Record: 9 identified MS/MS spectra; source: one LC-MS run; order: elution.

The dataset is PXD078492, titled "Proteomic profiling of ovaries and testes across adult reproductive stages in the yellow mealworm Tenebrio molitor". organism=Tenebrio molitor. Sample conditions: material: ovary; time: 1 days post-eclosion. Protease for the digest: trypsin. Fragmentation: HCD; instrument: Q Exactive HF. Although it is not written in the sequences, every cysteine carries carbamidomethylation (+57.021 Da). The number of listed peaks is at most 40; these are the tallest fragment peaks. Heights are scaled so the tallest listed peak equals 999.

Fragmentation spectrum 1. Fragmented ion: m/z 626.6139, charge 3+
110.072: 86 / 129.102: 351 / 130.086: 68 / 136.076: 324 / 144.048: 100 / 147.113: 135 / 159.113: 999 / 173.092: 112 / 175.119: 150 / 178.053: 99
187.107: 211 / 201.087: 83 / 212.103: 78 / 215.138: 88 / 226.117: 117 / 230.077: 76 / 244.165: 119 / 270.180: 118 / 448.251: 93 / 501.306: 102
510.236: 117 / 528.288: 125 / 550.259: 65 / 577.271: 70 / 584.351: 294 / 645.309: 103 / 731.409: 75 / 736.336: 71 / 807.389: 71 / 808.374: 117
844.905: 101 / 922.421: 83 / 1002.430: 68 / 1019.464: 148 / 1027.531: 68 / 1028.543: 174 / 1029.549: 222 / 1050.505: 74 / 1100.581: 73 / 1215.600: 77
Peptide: GNPQQNGYPNYNNNQR
Probability: 90%
Other candidates: none
Modified residues: none
Formula: C77H112N28O28
Share of listed intensity explained: 19%
Backbone bonds with an ion: 5 of 15
Source protein: Uncharacterized protein (GEV33_007796, A0A8J6HHZ0)
Interpreted peaks:
- y1, 175.119
- y5, 645.309
- y6, 808.374
- y7, 922.421
- y8, 1019.464
- y8²⁺, 510.236
- y8-NH3, 1002.430
- Y immonium, 136.076

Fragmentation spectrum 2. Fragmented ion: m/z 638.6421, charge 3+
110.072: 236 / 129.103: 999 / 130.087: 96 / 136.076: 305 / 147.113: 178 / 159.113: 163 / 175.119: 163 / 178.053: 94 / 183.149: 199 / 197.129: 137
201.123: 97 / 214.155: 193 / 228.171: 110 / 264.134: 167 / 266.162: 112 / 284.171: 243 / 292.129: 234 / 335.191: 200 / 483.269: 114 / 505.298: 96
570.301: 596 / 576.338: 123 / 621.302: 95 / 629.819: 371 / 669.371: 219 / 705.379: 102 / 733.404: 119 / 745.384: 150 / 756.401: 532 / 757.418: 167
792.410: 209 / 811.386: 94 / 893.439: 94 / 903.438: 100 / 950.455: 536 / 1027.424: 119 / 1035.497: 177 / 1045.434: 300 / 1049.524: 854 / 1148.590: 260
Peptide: LDYNHNSGSGLSVSAQHK
Probability: 90%
Other candidates: none
Modified residues: none
Formula: C80H124N26O29
Share of listed intensity explained: 46%
Backbone bonds with an ion: 7 of 17
Interpreted peaks:
- y1, 147.113
- y2, 284.171
- y4, 483.269
- y5, 570.301
- y6, 669.371
- y6²⁺, 335.191
- y7, 756.401
- b10, 1045.434
- y1-H2O, 129.103
- y1-NH3, 130.087
- y2-H2O, 266.162
- b10-H2O, 1027.424
- a2, 201.123
- H immonium, 110.072
- Y immonium, 136.076

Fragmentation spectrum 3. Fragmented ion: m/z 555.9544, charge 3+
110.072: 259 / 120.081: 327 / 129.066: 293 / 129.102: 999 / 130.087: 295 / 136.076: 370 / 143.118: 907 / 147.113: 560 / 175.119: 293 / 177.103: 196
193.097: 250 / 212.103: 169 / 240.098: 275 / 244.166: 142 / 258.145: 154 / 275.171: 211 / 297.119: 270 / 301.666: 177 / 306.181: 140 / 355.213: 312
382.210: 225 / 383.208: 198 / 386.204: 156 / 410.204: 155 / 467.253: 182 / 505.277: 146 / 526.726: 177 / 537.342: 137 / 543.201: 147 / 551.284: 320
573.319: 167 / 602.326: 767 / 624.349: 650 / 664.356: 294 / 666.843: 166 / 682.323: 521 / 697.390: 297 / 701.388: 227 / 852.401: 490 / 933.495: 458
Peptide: NNIHCNVIVPTAASR
Probability: 90%
Other candidates: none
Modified residues: only the fixed ones
Formula: C69H116N24O22S
Share of listed intensity explained: 15%
Backbone bonds with an ion: 4 of 14
Source protein: Peroxisomal multifunctional enzyme type 2 (GEV33_008911, A0A8J6H888)
Interpreted peaks:
- y1, 175.119
- y5, 505.277
- y6, 602.326
- y6²⁺, 301.666
- y7, 701.388
- H immonium, 110.072

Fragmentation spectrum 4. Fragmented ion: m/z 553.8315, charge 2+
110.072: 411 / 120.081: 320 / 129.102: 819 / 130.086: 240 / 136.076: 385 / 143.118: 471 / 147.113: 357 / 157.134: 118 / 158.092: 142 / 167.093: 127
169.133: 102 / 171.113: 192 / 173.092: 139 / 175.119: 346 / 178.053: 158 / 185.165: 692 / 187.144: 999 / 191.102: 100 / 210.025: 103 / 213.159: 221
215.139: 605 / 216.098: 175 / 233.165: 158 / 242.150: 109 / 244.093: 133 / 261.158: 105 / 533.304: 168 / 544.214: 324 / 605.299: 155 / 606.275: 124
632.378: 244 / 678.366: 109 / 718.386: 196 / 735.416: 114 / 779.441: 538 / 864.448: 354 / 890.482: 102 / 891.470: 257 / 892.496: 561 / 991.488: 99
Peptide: TLIFVETKR
Probability: 98%
Other candidates: none
Modified residues: none
Formula: C51H87N13O14
Share of listed intensity explained: 30%
Backbone bonds with an ion: 5 of 8
Source protein: RNA helicase (GEV33_005288, A0A8J6HPY2)
Interpreted peaks:
- y1, 175.119
- y4, 533.304
- y5, 632.378
- y6, 779.441
- b2, 215.139
- y1-NH3, 158.092
- a2, 187.144
- F immonium, 120.081

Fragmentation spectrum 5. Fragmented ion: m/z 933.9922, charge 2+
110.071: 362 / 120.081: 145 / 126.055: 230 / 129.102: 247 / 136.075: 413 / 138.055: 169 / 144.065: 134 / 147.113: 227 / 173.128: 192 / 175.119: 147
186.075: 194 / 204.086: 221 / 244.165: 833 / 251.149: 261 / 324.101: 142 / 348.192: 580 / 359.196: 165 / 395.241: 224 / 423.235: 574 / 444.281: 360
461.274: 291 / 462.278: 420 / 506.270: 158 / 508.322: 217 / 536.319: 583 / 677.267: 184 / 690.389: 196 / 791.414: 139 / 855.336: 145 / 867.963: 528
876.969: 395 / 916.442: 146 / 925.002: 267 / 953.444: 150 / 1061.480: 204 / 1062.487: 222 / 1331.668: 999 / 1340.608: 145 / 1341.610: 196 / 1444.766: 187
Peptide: TALHLPDDKETVESAIK
Probability: 90%
Other candidates: none
Modified residues: none
Formula: C81H135N21O29
Share of listed intensity explained: 31%
Backbone bonds with an ion: 4 of 16
Interpreted peaks:
- y1, 147.113
- y12, 1331.668
- y14²⁺, 791.414
- b4, 423.235
- b5, 536.319
- y1-H2O, 129.102
- a4, 395.241
- a5, 508.322
- H immonium, 110.071

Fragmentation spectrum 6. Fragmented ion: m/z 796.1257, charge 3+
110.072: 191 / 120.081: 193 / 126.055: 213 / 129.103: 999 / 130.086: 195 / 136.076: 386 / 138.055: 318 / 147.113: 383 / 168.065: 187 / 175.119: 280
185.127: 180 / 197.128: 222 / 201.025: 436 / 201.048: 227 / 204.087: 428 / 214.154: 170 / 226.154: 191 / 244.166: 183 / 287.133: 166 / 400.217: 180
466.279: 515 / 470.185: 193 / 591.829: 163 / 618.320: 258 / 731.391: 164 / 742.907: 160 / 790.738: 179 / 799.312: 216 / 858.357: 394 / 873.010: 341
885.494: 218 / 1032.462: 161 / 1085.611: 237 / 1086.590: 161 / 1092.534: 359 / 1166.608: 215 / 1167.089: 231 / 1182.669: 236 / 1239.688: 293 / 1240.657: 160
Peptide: QLGSQKPPVVLGPSIYQKPPPR
Probability: 90%
Other candidates: none
Modified residues: none
Formula: C110H180N30O29
Share of listed intensity explained: 25%
Backbone bonds with an ion: 7 of 21
Source protein: F-box domain-containing protein (GEV33_008839, A0A8J6HHY2)
Interpreted peaks:
- y1, 175.119
- y4, 466.279
- y7, 885.494
- y9, 1085.611
- y10, 1182.669
- y11, 1239.688
- y16²⁺, 873.010
- a2, 214.154
- Y immonium, 136.076

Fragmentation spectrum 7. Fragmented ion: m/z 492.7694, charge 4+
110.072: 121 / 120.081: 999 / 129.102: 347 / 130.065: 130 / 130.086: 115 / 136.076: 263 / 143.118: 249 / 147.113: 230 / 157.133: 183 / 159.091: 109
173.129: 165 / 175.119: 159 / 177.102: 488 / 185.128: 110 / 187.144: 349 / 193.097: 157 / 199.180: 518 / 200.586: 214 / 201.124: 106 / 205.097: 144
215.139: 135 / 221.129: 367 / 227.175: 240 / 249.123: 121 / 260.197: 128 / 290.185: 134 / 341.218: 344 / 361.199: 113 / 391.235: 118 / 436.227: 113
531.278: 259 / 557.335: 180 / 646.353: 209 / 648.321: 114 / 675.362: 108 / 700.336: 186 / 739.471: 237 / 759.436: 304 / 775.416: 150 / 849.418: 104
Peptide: GFTLTVNHLADKNPAELK
Probability: 90%
Other candidates: none
Modified residues: none
Formula: C88H142N24O27
Share of listed intensity explained: 35%
Backbone bonds with an ion: 6 of 17
Source protein: C1 family cathepsin L11 (GEV33_011899, A0A0B5IZ56)
Interpreted peaks:
- y1, 147.113
- y2, 260.197
- y5, 557.335
- y12²⁺, 675.362
- y14²⁺, 775.416
- b2, 205.097
- y1-H2O, 129.102
- y1-NH3, 130.086
- y7-H2O²⁺, 391.235
- a2, 177.102
- H immonium, 110.072
- F immonium, 120.081

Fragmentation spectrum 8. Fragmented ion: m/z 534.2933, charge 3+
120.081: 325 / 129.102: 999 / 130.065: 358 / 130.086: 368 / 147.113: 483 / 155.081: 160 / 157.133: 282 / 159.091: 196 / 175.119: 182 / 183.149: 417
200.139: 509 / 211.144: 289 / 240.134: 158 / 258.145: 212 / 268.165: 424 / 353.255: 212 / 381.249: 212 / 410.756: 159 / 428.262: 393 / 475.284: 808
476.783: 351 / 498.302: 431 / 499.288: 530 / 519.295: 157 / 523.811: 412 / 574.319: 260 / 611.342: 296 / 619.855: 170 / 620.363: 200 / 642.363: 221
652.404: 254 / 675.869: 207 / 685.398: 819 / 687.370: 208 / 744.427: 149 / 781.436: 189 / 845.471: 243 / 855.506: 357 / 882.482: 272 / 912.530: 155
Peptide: NLDDGLKTAVAQVEK
Probability: 90%
Other candidates: none
Modified residues: none
Formula: C68H117N19O25
Share of listed intensity explained: 26%
Backbone bonds with an ion: 5 of 14
Interpreted peaks:
- y1, 147.113
- y5, 574.319
- y7, 744.427
- y8, 845.471
- y13²⁺, 687.370
- y1-H2O, 129.102
- y1-NH3, 130.086
- y2-H2O, 258.145
- a2, 200.139

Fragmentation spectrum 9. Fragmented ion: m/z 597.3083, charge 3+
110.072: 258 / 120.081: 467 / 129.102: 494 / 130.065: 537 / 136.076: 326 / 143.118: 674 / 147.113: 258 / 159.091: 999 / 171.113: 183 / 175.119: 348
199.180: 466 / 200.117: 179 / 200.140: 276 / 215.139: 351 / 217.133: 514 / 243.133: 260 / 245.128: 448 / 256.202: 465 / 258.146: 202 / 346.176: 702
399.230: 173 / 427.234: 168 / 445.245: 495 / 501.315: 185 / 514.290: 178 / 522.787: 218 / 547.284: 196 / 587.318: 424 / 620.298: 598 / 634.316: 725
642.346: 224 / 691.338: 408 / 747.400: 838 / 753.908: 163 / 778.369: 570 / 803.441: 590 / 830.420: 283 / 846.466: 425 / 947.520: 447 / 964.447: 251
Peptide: LETGIQLAWSAGSNNTK
Probability: 99%
Other candidates: none
Modified residues: none
Formula: C77H124N22O27
Share of listed intensity explained: 33%
Backbone bonds with an ion: 8 of 16
Source protein: Voltage-dependent anion-selective channel (GEV33_012899, A0A8J6H801)
Interpreted peaks:
- y1, 147.113
- y6, 620.298
- y7, 691.338
- y7²⁺, 346.176
- y8, 778.369
- y9, 964.447
- b2, 243.133
- b5, 514.290
- b6, 642.346
- y1-H2O, 129.102
- a2, 215.139
- W immonium, 159.091